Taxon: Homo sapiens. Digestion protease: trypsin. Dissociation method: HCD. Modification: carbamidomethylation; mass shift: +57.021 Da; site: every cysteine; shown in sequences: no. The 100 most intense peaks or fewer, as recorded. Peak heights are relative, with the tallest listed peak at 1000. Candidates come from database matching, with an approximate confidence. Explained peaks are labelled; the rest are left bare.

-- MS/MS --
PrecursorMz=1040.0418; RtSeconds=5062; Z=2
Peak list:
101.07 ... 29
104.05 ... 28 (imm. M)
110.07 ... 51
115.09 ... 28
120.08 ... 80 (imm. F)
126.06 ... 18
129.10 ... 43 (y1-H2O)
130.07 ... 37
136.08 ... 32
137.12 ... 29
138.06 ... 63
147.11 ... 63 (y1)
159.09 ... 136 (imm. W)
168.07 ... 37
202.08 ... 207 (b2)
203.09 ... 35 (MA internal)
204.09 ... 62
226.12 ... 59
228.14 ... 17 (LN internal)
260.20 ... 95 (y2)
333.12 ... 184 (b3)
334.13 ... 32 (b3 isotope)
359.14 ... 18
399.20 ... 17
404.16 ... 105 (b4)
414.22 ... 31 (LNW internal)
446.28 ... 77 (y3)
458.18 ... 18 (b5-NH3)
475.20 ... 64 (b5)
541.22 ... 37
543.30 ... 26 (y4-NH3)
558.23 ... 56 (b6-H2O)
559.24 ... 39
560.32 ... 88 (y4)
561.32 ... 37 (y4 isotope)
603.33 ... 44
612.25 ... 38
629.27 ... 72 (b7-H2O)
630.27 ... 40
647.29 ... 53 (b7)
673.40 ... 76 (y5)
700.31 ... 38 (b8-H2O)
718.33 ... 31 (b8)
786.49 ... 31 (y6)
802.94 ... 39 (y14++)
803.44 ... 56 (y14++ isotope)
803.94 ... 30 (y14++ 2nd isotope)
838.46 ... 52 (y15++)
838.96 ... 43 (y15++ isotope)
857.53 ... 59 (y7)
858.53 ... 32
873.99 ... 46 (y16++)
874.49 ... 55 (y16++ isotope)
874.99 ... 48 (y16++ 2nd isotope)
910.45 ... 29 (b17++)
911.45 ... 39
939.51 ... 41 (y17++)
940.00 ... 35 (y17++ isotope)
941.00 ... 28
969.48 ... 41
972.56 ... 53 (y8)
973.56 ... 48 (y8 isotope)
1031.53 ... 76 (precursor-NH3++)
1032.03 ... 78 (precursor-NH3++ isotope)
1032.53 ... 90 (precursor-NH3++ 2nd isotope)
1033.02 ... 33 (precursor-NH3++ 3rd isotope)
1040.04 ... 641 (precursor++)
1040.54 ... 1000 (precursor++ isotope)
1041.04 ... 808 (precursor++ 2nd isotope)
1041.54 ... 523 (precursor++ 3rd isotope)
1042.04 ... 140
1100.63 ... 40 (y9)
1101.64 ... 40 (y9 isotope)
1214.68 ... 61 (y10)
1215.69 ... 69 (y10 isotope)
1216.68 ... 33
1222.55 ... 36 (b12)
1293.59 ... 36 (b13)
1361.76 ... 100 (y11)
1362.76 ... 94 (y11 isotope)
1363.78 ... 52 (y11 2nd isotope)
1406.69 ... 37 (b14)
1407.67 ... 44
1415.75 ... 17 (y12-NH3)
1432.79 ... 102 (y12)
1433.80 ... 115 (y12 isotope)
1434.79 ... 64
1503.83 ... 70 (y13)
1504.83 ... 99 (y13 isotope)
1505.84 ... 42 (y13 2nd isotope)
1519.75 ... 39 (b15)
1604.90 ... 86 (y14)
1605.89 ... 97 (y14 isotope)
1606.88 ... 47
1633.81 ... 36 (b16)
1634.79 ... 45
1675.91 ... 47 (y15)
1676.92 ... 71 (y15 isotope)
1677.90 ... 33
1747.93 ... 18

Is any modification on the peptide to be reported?
The answer is no.

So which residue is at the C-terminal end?
K, that is, lysine.

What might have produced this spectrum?
SNMAATAAFNKDALLNWLK
Confidence: very strong
Runners-up: none in contention

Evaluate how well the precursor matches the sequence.
Referenced to the computed m/z of 1040.0382, the error is +3.4 ppm.

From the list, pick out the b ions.
b2, b3, b4, b5, b7, b8, b12, b13, b14, b15, b16 and b17.